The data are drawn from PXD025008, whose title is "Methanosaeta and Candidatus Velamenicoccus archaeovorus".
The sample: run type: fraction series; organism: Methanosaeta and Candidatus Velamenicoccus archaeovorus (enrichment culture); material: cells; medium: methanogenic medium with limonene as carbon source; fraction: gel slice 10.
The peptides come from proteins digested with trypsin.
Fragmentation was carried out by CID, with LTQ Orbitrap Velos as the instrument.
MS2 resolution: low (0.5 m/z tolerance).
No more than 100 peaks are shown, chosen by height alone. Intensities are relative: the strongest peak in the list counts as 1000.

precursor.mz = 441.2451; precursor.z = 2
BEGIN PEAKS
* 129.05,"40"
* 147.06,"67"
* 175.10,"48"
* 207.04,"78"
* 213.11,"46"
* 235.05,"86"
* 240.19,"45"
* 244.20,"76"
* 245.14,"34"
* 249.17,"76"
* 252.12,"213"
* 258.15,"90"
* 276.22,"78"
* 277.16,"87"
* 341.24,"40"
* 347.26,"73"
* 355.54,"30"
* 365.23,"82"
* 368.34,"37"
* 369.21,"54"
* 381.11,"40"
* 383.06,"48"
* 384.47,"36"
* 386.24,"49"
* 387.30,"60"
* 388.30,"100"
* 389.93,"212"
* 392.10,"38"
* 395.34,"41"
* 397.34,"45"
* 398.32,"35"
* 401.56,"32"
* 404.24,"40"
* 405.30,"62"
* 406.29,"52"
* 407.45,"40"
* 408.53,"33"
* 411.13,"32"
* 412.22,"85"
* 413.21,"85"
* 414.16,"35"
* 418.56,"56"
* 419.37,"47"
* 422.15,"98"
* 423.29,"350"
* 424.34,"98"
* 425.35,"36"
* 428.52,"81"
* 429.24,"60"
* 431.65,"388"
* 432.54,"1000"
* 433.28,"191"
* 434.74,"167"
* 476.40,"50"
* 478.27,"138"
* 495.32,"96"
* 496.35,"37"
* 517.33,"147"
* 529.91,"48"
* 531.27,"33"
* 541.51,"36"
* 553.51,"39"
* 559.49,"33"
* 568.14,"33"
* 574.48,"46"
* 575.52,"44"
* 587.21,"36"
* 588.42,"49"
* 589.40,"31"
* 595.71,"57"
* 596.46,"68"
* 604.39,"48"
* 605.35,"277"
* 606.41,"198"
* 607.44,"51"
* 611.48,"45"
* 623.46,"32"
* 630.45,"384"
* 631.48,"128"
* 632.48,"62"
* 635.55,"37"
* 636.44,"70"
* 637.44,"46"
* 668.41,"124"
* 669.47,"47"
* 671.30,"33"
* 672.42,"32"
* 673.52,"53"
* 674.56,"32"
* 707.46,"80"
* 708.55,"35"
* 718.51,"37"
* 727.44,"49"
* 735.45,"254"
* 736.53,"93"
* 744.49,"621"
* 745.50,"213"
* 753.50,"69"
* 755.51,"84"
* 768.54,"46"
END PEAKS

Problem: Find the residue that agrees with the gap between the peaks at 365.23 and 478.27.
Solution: They sit 113.04 apart, and that matches leucine or isoleucine (L/I) (residue mass 113.08).

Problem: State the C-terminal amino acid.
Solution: Lysine (K)

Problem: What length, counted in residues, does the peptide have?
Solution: Its length is 7 residues.

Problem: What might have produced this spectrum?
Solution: HNLLQEK - confident, 99%

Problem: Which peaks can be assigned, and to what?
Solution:
parent-H2O++: 432.54
y6+: 744.49
y5+: 630.45
b6+: 735.45
b2+: 252.12
y6+ M+1: 745.50
y4+: 517.33
b4+: 478.27
y5+ M+1: 631.48
b6+ M+1: 736.53
b2-NH3+: 235.05
b3+: 365.23
a6+: 707.46
y2+: 276.22
b3-H2O+: 347.26
y6-NH3+: 727.44
y3-H2O+: 386.24
b5-H2O+: 588.42
y3+: 404.24

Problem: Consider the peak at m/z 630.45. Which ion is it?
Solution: It is y5+ at m/z 630.45: the last 5 residues (LLQEK), charge 1+.

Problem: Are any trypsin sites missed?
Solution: None.